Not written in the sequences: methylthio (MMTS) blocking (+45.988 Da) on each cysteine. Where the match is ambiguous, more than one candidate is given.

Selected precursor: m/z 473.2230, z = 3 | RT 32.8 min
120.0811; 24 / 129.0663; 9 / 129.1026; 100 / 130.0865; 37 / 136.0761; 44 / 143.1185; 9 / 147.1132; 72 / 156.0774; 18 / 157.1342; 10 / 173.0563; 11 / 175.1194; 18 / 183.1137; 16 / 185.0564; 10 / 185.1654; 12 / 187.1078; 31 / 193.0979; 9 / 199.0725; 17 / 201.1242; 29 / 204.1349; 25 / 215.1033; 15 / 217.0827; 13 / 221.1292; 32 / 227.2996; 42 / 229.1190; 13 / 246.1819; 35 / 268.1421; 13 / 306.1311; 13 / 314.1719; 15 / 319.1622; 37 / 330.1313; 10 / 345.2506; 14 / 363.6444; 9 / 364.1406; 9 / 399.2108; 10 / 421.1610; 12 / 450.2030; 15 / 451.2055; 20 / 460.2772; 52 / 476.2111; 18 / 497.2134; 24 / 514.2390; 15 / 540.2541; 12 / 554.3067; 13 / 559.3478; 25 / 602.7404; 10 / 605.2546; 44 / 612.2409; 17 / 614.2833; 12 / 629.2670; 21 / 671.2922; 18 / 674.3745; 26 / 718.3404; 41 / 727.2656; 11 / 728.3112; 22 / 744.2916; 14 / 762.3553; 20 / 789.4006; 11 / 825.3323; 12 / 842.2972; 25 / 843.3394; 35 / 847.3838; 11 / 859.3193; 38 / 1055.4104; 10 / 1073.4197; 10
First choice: QRGGDDDDVDVVK, near certain
Modified residues: none
Intensity explained: 46%
Bonds covered: 9 of 12
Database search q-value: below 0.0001
Measured neutral mass: 1416.647 Da
Residues whose order the peaks leave open: Q1-G4
Matched peaks:
y1-H2O	129.10
y1-NH3	130.09
y1	147.11
y2	246.18
b2-NH3	268.14
b6-H2O^2+	306.13
int. VDV	314.17
int. DDV	330.13
y3	345.25
b7-H2O^2+	363.64
b7-NH3^2+	364.14
b4	399.21
b8-H2O^2+	421.16
y4	460.28
b5-NH3	497.21
b5	514.24
y5	559.35
b6-NH3	612.24
b6	629.27
y6	674.37
b7-NH3	727.27
b7	744.29
y7	789.40
b8-NH3	842.30
b8	859.32
b10-H2O	1055.41
b10	1073.42

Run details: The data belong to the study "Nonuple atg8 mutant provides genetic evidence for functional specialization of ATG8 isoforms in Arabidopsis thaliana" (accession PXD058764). This sample is of Arabidopsis thaliana origin. Proteins were subjected to digestion with trypsin. Mass spectrometer: Orbitrap Exploris 480. Fragmentation method: HCD.